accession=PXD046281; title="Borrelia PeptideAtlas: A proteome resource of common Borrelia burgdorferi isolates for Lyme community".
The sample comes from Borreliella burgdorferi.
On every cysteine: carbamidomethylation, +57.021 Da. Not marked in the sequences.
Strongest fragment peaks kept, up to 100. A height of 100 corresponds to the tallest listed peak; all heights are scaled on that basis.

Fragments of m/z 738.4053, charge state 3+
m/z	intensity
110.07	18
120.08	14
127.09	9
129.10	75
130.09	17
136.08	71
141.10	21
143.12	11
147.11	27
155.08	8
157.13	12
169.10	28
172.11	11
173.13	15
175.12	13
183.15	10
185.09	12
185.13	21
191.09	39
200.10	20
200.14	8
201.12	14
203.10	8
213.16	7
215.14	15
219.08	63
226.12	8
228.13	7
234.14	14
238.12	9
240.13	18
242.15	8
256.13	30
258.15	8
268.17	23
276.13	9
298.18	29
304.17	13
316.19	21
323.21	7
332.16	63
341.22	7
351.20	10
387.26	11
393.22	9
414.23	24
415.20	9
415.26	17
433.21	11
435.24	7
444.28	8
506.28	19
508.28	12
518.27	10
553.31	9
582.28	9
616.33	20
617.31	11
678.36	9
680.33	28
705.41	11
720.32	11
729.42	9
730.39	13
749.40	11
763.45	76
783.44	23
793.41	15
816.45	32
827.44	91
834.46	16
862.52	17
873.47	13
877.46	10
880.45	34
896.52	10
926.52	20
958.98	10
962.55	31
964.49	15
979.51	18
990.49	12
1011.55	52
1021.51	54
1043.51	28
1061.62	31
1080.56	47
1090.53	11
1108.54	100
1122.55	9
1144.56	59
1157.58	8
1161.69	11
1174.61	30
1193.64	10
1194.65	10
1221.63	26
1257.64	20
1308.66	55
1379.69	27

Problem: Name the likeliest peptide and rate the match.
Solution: IAIKENNIDYIVPLSHM[Oxidation]VK
Conf.: 99%
Could also be: none

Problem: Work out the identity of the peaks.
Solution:
y1+ +K: 147.11
y3+ +M[Oxidation]V: 393.22
y5+ +SH: 617.31
y6+ +L: 730.39
y7+ +P: 827.44
y7++: 414.23
y8+ +V: 926.52
b2+ +IA: 185.13
b7+: 783.44
b8+ +I: 896.52
b9+ +D: 1011.55
b9++: 506.28
b10+ +Y: 1174.61
y1-H2O+: 129.10
y1-NH3+: 130.09
y5-CH4SO+: 553.31
y7-CH4SO+: 763.45
y8-CH4SO+: 862.52
b10-NH3+: 1157.58
a2+: 157.13
internal PLS: 298.18
internal PLSH: 435.24
internal PLSHM[Oxidation]: 582.28
Imm-H: 110.07
Imm-Y: 136.08

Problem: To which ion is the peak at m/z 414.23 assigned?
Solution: Identity of m/z 414.23: y7++ - the last 7 residues (PLSHMVK), charge 2+.

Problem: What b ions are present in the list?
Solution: b2, b7, b8, b9 and b10.

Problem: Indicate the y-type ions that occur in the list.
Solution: y1, y3, y5, y6, y7 and y8.